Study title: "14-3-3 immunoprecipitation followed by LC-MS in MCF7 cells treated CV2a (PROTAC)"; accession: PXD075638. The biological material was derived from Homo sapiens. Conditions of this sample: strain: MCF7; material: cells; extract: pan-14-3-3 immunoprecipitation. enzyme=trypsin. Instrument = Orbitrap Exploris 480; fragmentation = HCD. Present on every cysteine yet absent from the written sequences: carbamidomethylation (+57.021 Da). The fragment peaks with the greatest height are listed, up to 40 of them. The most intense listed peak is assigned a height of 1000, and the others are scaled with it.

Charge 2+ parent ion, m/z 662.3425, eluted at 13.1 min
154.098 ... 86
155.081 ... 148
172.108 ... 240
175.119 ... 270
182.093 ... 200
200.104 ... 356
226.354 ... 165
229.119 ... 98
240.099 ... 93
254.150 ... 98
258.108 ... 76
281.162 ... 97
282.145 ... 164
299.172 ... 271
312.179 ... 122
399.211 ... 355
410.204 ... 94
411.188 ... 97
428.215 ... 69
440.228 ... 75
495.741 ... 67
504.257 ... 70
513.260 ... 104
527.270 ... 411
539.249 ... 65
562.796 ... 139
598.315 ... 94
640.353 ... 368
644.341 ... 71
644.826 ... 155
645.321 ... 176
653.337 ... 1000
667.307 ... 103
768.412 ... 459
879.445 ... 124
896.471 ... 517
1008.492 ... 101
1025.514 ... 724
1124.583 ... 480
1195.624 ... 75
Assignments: 172.108 [a2], 175.119 [y1], 182.093 [b2-H2O], 200.104 [b2], 229.119 [internal VE], 240.099 [internal EQ-H2O], 258.108 [internal EQ], 281.162 [b3-H2O], 282.145 [b3-NH3], 299.172 [b3], 312.179 [y2], 399.211 [y3], 410.204 [b4-H2O], 411.188 [b4-NH3], 428.215 [b4], 440.228 [y7-NH3^2+], 504.257 [y8-H2O^2+], 513.260 [y8^2+], 527.270 [y4], 539.249 [b5-NH3], 562.796 [y9^2+], 598.315 [y10^2+], 640.353 [y5], 653.337 [parent-H2O^2+], 667.307 [b6-NH3], 768.412 [y6], 879.445 [y7-NH3], 896.471 [y7], 1008.492 [y8-NH3], 1025.514 [y8], 1124.583 [y9], 1195.624 [y10]
Match: QAVEQQIQSHR (99%)
Mods: none
Formula: C54H90N20O19
Calculated monoisotopic mass: 1322.6691 Da
Precursor error: +1.0 ppm
Bonds covered: 10 of 10
Protein: Kinesin-1 heavy chain (KIF5B, P33176)
Residues: 699-709
Organism: Homo sapiens
Order not shown by the fragments: none